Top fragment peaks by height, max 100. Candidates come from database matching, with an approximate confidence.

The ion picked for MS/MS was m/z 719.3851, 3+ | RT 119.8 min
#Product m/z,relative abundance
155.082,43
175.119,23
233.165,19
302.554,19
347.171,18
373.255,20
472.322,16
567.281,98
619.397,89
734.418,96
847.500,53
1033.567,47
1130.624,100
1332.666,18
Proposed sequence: LFAGAPGPLSDPGEIDFVVVR
ID confidence: 0.90
Mods: none | Calculated mass: 2155.1314 Da | Mass error: +1.0 ppm | Share of listed intensity explained: 97% | Cleavages seen: 9 of 20 | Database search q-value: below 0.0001 | Protein match: 3-isopropylmalate dehydrogenase (leuB, A0AAD4A025) | Protein positions: 113-133 | Precursor neutral mass: 2155.133 Da | Order not shown by the fragments: L1-L9, S10-D11, G13-E14
Fragment assignments: y1 at 175.119, y3 at 373.255, y4 at 472.322, y5 at 619.397, y6 at 734.418, y7 at 847.500, y9 at 1033.567, y10 at 1130.624, y12 at 1332.666, a2 at 233.165, int(PG) at 155.082, int(FAGA) at 347.171, int(PGPLSD) at 567.281

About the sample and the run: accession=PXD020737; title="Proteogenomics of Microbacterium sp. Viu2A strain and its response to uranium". The biological material was derived from Microbacterium sp. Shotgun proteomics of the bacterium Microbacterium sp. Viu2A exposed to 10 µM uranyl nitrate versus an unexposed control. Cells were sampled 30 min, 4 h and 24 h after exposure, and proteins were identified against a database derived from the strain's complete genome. Proteins were proteolysed with trypsin. Acquisition instrument: Q Exactive HF.